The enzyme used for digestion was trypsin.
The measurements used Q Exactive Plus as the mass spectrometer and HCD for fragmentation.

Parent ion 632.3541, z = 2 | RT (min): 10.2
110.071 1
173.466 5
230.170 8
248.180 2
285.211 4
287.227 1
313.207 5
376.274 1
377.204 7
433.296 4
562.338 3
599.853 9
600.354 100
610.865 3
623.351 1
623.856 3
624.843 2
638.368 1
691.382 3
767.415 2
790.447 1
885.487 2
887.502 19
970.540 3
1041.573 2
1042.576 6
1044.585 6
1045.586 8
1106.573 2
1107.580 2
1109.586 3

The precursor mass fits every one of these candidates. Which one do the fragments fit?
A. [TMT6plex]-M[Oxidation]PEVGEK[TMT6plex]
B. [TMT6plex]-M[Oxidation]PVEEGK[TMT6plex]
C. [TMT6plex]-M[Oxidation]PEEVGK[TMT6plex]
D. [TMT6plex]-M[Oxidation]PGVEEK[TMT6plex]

Candidate B: [TMT6plex]-M[Oxidation]PVEEGK[TMT6plex]. Matched b and y ions by option: 5 for A, 7 for B, 5 for C and 4 for D.

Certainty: almost certain
Peak annotations: 230.170 [intact tag], 376.274 [y1], 377.204 [b1], 433.296 [y2], 562.338 [y3], 600.354 [parent-CH4SO 2+], 623.351 [parent-H2O 2+], 638.368 [b4-CH4SO], 691.382 [y4], 767.415 [b5-CH4SO], 790.447 [y5], 887.502 [y6]